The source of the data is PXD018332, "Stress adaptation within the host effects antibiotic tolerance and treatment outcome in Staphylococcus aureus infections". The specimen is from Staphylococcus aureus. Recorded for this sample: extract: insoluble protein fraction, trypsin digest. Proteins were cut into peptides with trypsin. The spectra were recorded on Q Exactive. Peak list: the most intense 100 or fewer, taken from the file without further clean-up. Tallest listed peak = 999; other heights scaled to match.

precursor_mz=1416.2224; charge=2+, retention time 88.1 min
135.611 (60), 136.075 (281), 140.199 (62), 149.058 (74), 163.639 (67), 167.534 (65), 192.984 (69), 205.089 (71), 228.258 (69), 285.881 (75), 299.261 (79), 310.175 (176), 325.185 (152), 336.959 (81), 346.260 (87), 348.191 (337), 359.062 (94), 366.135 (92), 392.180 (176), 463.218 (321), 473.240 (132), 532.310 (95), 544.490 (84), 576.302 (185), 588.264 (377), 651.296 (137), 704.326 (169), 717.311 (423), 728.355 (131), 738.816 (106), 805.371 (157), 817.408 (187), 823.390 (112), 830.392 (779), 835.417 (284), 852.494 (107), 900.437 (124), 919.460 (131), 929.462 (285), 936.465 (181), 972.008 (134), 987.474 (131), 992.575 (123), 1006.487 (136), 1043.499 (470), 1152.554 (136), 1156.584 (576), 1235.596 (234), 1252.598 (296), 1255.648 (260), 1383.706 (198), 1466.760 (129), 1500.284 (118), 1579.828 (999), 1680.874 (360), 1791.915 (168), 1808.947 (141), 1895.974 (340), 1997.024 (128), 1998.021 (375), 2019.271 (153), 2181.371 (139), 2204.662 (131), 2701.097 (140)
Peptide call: LAYLDSTATSQTPVQVLNVLEDYYK (prob. 98%)
Modified residues: none; Formula: C128H199N29O43; Monoisotopic mass: 2830.4277 Da; Precursor error: +0.9 ppm; Matched intensity: 67%; Cleavages seen: 17 of 24; Observed mass: 2830.430 Da; Order not shown by the fragments: L1-Y3, L4-D5, S6-A8, P13-V14, Y24-K25
Annotation:
| m/z | ion |
|---|---|
| 310.175 | y2 |
| 473.240 | y3 |
| 588.264 | y4 |
| 717.311 | y5 |
| 830.392 | y6 |
| 929.462 | y7 |
| 1043.499 | y8 |
| 1156.584 | y9 |
| 1255.648 | y10 |
| 1383.706 | y11 |
| 1579.828 | y13 |
| 1680.874 | y14 |
| 1808.947 | y15 |
| 1895.974 | y16 |
| 1997.024 | y17 |
| 348.191 | b3 |
| 576.302 | b5 |
| 835.417 | b8 |
| 936.465 | b9 |
| 1252.598 | b12 |
| 1791.915 | y15-NH3 |
| 817.408 | b8-H2O |
| 1235.596 | b12-NH3 |
| 325.185 | internal PVQ |
| 392.180 | internal YLD |
| 463.218 | internal AYLD |
| 136.075 | immonium Y |